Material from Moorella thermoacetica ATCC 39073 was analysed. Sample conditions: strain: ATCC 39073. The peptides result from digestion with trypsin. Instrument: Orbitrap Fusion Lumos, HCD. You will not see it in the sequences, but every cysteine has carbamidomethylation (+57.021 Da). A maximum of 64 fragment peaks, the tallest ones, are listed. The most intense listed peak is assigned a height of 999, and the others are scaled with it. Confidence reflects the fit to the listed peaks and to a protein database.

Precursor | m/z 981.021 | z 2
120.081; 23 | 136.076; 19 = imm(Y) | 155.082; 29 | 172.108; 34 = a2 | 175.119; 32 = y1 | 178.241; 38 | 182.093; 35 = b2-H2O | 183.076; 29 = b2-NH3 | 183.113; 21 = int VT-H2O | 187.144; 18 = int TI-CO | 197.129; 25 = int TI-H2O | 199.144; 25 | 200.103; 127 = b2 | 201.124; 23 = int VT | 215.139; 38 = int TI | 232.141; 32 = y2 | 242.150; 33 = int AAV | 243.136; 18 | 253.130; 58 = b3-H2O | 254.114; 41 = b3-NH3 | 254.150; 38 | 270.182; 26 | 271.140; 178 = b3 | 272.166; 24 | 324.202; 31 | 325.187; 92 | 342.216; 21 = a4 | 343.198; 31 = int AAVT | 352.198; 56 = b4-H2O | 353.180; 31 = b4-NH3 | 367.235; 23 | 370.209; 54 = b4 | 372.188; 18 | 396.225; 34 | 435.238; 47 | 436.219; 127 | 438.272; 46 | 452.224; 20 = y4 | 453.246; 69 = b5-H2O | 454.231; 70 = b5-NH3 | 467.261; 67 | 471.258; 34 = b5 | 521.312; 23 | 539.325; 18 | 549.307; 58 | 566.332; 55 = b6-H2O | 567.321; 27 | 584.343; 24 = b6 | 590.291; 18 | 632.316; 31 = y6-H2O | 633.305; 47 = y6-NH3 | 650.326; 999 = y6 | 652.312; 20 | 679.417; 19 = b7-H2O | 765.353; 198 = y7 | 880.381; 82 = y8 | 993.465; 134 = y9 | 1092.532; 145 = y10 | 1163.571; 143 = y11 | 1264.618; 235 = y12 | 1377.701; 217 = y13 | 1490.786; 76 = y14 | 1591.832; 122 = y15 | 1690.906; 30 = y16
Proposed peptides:
1. QAAVTILTAVLDDPTGYGR [0.99]
Mods: none; Chemical formula: C86H141N23O29; Matched intensity: 81%; Bond coverage: 15 of 18; Precursor neutral mass: 1960.027 Da; Order not shown by the fragments: Q1-A2, P14-T15, G16-Y17